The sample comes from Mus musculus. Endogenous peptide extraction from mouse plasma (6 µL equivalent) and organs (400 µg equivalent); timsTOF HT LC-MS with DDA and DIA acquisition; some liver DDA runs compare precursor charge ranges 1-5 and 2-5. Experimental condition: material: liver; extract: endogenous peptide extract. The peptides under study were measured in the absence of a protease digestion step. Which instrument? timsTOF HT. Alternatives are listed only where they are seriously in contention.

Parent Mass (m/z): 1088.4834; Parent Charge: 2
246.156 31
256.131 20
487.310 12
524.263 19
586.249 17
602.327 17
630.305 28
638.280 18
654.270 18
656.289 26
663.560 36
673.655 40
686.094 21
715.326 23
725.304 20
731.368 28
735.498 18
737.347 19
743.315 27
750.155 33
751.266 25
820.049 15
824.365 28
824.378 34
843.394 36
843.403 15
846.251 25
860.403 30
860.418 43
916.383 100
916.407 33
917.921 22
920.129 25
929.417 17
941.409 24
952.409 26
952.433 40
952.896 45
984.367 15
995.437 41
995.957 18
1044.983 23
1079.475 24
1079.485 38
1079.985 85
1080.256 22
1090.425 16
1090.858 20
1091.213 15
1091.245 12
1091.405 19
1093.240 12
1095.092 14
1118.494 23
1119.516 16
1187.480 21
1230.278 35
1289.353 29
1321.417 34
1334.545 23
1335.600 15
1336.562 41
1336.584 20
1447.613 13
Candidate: VSSAPDDAVSEEEEEDQLRA
Confidence: 0.99
Modifications: none | Calculated mass: 2174.9451 Da | Precursor error: +3.3 ppm | Cleavages seen: 10 of 19 | Species: Mus musculus | Neutral mass: 2174.952 Da | Residues whose order the peaks leave open: V1-S2, S3-A4, P5-A8, D16-L18, R19-A20
Fragment annotation: 246.156 is y2 | 256.131 is b3-18 | 602.327 is y5 | 654.270 is b7-18 | 715.326 is a8 | 725.304 is b8-18 | 731.368 is y6 | 743.315 is b8 | 824.378 is b9-18 | 843.394 is y7-17 | 860.418 is y7 | 916.407 is y16(2+) | 929.417 is b10 | 995.437 is y18(2+) | 1079.475 is precursor-18(2+) | 1079.985 is precursor-17(2+) | 1118.494 is y9 | 1334.545 is y11